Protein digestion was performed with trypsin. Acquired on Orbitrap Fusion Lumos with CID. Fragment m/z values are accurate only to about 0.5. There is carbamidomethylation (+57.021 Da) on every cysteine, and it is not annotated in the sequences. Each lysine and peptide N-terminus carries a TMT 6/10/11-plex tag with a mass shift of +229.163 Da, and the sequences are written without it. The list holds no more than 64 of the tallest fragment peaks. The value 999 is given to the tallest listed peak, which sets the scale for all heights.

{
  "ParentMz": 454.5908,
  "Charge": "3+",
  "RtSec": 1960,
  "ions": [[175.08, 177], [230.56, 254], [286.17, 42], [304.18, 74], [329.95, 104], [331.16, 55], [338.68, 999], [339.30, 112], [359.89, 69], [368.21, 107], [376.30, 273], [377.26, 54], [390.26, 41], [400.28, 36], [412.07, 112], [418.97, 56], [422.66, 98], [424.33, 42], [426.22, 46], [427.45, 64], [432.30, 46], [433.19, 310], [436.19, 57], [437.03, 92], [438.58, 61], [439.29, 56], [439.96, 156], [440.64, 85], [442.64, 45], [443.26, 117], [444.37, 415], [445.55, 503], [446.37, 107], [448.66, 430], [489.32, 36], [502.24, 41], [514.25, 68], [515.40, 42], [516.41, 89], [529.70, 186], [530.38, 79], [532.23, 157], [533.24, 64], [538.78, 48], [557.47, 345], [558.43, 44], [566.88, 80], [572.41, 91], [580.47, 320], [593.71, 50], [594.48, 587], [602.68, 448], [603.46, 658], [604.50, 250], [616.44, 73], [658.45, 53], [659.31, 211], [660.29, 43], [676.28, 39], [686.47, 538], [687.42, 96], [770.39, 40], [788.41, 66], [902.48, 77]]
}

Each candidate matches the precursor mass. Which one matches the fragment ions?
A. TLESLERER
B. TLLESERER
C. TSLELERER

It is B, TLLESERER. Totals of matched b and y ions: 10 for A, 13 for B and 9 for C.

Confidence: 0.99
Peak labels:
- y1, 175.08
- y2, 304.18
- y5-H2O(2+), 329.95
- y5(2+), 338.68
- b2, 444.37
- prec-H2O(3+), 448.66
- y8(2+), 516.41
- b7(2+), 529.70
- b3, 557.47
- b3 isotope, 558.43
- b8(2+), 594.48
- y5-NH3, 659.31
- y5-NH3 isotope, 660.29
- y5, 676.28
- b4, 686.47
- b4 isotope, 687.42
- b6, 902.48